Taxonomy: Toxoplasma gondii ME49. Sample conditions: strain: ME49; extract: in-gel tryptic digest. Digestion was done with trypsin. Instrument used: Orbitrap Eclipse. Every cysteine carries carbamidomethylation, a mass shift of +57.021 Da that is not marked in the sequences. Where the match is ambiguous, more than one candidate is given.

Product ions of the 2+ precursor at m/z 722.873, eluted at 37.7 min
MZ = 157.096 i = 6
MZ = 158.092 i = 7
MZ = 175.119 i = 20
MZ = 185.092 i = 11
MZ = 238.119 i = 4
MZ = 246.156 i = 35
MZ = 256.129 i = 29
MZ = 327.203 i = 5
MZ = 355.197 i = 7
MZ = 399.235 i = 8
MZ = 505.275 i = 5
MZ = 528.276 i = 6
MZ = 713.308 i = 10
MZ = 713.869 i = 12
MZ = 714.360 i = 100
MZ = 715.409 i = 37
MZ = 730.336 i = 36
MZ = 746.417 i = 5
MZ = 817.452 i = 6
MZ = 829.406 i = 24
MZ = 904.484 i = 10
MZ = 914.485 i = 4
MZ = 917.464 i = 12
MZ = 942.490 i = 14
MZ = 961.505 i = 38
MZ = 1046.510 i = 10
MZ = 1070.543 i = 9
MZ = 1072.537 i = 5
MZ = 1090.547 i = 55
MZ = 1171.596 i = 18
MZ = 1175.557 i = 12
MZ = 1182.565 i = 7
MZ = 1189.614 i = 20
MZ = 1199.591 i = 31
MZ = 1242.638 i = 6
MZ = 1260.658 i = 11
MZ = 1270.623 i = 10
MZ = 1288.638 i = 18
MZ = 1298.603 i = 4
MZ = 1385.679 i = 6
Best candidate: SPAVEGSAQLSVGSR
Conf.: 0.99
Other contenders: -
Mods: none; Explained intensity: 58%; Protein match: peptidylprolyl isomerase (TGME49_285850, S8F5H8); Location: 301-315; Species: Toxoplasma gondii
Identified fragments:
714.360 → prec-NH3(2+)
1090.547 → y11
961.505 → y10
256.129 → b3
1189.614 → y12
175.119 → y1
1171.596 → y12-H2O
713.869 → prec-H2O(2+)
185.092 → b2
1260.658 → y13
904.484 → y9
1270.623 → b14
355.197 → b4
158.092 → y1-NH3
1242.638 → y13-H2O
817.452 → y8
157.096 → a2
327.203 → a4
1072.537 → y11-H2O
746.417 → y7
505.275 → y5
238.119 → b3-H2O